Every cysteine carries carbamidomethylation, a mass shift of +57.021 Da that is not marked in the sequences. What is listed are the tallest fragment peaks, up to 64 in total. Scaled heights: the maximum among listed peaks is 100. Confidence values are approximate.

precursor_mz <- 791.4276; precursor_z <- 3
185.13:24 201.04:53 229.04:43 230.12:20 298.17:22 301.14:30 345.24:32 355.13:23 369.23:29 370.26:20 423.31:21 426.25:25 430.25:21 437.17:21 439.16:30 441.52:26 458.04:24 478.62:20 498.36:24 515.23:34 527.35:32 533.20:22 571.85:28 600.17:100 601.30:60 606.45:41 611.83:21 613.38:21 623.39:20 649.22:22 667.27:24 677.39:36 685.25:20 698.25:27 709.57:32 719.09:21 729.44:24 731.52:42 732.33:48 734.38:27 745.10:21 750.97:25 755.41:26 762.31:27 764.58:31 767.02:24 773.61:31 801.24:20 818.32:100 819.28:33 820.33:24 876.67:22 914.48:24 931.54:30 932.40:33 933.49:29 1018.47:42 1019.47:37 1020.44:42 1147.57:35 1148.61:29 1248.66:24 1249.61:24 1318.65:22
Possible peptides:
  DLSAAGIGLLAAATQSLSMPASLGR with an M+1 precursor (90%)
Observed mass: 2371.261 Da (M+1 peak) | Order not fixed by the main ion series: D1-L2, S3-A5, I7-G8, L9-A12, A13-T14, S18-M19, P20-S22, L23-R25
Annotation:
mz,ion
201.04,a2
229.04,b2
298.17,b3-H2O
345.24,y3
369.23,b4-H2O
430.25,a5
458.04,b5
515.23,b6
527.35,b12++
600.17,y6
613.38,b14++
667.27,b8-H2O
677.39,b15++
685.25,b8
818.32,y8
819.28,y8 13C
914.48,y9-NH3
931.54,y9
1018.47,y10
1318.65,y13

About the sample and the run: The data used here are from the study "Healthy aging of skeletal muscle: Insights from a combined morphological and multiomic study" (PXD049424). In terms of species, the sample is from Homo sapiens. Experimental condition: material: skeletal muscle biopsy; clinical group: healthy (no neuromuscular disorder); extract: whole tissue protein lysate, tryptic digest. The proteins were cleaved with trypsin. The fragmentation method was HCD, and the measurements were made on Orbitrap Fusion Lumos. Expect fragment mass errors of up to 0.5 m/z.